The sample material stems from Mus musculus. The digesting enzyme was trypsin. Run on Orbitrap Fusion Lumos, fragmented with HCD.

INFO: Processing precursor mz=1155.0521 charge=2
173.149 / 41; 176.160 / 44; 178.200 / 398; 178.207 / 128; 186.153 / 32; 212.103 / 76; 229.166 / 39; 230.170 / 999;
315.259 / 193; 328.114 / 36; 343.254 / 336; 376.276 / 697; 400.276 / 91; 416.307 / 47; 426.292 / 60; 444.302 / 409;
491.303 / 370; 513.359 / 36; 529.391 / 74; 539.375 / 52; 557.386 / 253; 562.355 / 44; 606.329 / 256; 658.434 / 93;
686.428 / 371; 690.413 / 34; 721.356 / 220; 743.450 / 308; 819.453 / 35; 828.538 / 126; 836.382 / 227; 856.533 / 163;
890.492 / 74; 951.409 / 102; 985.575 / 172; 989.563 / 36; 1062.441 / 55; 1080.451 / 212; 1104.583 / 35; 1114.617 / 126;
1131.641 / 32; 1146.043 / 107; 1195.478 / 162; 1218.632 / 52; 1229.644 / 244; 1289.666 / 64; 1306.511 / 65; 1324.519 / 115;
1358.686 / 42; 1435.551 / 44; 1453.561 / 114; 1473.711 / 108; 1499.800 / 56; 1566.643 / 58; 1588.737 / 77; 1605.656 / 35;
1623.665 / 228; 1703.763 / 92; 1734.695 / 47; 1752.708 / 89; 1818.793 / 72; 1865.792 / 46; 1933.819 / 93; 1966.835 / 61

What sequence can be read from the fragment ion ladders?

The 2+ precursor at m/z 1155.0521 corresponds to a neutral mass of 2308.090 Da.

Beginning at water plus a proton (19.018), read the y ions from the C-terminus:
y1 376.276: +357.258 = K(+229.16)
y2 491.303: +115.027 = D
y3 606.329: +115.026 = D
y4 721.356: +115.027 = D
y5 836.382: +115.026 = D
y6 951.409: +115.027 = D
y7 1080.451: +129.042 = E
y8 1195.478: +115.027 = D
y9 1324.519: +129.041 = E
y10 1453.561: +129.042 = E
y11 1566.643: +113.082 = L/I
y12 1623.665: +57.022 = G
y13 1752.708: +129.043 = E
y14 1865.792: +113.084 = L/I
y15 1966.835: +101.043 = T
How far from the last y ion to MH+? 342.26 = L/I with the terminal +229.16

The b ladder begins at 1.007 (a proton) and is read from the N-terminus:
b1 343.254: +342.247 = L/I with the terminal +229.16
b2 444.302: +101.048 = T
b3 557.386: +113.084 = L/I
b4 686.428: +129.042 = E
b5 743.450: +57.022 = G
b6 856.533: +113.083 = L/I
b7 985.575: +129.042 = E
b8 1114.617: +129.042 = E
b9 1229.644: +115.027 = D
b10 1358.686: +129.042 = E
b11 1473.711: +115.025 = D
b12 1588.737: +115.026 = D
b13 1703.763: +115.026 = D
b14 1818.793: +115.030 = D
b15 1933.819: +115.026 = D
What is left from the last b ion to MH+ less water: 357.27 = K(+229.16)

Calculated mass 2308.085 Da; matched peptide [TMT6plex]-LTLEGLEEDEDDDDDK[TMT6plex]. Note that the steps do not separate L from I.

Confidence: confident, 99%
Ion assignments: y1 at 376.276, y2 at 491.303, y3 at 606.329, y4 at 721.356, y5 at 836.382, y6 at 951.409, y7 at 1080.451, y8 at 1195.478, y9 at 1324.519, y10 at 1453.561, y11 at 1566.643, y12 at 1623.665, y13 at 1752.708, y14 at 1865.792, y15 at 1966.835, b1 at 343.254, b2 at 444.302, b3 at 557.386, b4 at 686.428, b5 at 743.450, b6 at 856.533, b7 at 985.575, b8 at 1114.617, b9 at 1229.644, b10 at 1358.686, b11 at 1473.711, b12 at 1588.737, b13 at 1703.763, b14 at 1818.793, b15 at 1933.819, y7-H2O at 1062.441, y9-H2O at 1306.511, y10-H2O at 1435.551, y12-H2O at 1605.656, y13-H2O at 1734.695, b2-H2O at 426.292, b3-H2O at 539.375, a1 at 315.259, a2 at 416.307, a3 at 529.391, a4 at 658.434, a6 at 828.538, precursor-H2O^2+ at 1146.043, intact tag at 230.170